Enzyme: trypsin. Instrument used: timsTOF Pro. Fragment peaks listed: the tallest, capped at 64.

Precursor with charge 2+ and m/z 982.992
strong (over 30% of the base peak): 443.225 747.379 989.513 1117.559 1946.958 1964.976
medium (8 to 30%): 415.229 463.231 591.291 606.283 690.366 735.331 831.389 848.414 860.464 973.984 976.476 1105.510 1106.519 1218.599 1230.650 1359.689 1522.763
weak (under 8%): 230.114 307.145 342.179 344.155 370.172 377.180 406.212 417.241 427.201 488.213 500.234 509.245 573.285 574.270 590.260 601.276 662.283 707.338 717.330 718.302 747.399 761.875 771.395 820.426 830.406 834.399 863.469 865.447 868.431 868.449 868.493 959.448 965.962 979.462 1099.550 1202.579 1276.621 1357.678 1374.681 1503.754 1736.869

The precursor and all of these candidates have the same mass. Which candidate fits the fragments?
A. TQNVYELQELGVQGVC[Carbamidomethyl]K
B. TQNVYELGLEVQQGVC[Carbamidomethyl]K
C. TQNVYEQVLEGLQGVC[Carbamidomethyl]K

The answer is A.

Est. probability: 99%
Fragment annotation: b2 at 230.11; y2 at 307.15; internal-QNV at 342.18; b3 at 344.16; internal-NVY at 377.18; y3 at 406.21; a4 at 415.23; b4 at 443.23; y4 at 463.23; internal-ELQE at 500.23; y5-NH3 at 574.27; y5 at 591.29; b5 at 606.28; y6 at 690.37; a6 at 707.34; b6-H2O at 717.33; b6-NH3 at 718.30; b6 at 735.33; y7 at 747.38; y13^2+ at 761.88; b7-H2O at 830.41; b7-NH3 at 831.39; b7 at 848.41; y8 at 860.46; y15^2+ at 868.43; b8-NH3 at 959.45; precursor-H2O^2+ at 973.98; b8 at 976.48; y9 at 989.51; y10-H2O at 1099.55; b9 at 1105.51; y10 at 1117.56; b10 at 1218.60; y11 at 1230.65; b12-NH3 at 1357.68; y12 at 1359.69; b12 at 1374.68; y13 at 1522.76; precursor at 1964.98